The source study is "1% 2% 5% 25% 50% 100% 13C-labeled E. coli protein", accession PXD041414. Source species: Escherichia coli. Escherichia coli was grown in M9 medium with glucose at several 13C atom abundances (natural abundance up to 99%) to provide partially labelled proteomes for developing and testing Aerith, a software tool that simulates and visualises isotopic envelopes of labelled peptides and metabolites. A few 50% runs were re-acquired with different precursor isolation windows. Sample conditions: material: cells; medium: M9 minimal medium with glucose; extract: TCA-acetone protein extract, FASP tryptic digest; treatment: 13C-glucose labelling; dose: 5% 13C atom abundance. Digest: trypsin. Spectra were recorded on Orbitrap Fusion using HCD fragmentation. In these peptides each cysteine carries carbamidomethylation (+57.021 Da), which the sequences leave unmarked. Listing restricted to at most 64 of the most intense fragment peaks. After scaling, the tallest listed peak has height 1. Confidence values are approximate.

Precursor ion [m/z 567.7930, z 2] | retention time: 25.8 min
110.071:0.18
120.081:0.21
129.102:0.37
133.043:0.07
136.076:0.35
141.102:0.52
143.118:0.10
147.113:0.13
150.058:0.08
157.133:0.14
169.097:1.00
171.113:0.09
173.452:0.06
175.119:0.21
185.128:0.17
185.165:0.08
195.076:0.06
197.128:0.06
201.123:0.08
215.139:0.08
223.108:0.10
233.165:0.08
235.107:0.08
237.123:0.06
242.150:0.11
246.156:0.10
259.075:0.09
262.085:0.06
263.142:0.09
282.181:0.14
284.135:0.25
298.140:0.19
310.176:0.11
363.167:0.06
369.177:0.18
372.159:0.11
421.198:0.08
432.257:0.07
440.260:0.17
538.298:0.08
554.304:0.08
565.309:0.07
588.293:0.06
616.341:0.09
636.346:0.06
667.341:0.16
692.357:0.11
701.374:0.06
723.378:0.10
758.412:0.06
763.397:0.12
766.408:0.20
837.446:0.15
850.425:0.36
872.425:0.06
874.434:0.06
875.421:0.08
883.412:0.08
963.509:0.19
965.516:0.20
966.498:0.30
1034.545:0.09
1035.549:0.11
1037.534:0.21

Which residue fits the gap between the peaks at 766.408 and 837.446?
The spacing comes out at 71.038. That corresponds to alanine (A), residue mass 71.037.

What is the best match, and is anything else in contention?
1. PAEAVEYISR - confident

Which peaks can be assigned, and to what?
Imm-Y at 136.076; a2 at 141.102; b2 at 169.097; y1 at 175.119; b3 at 298.140; b4 at 369.177; y4 at 538.298; y5 at 667.341; y6 at 766.408; y7 at 837.446; y8 at 966.498; y9 at 1037.534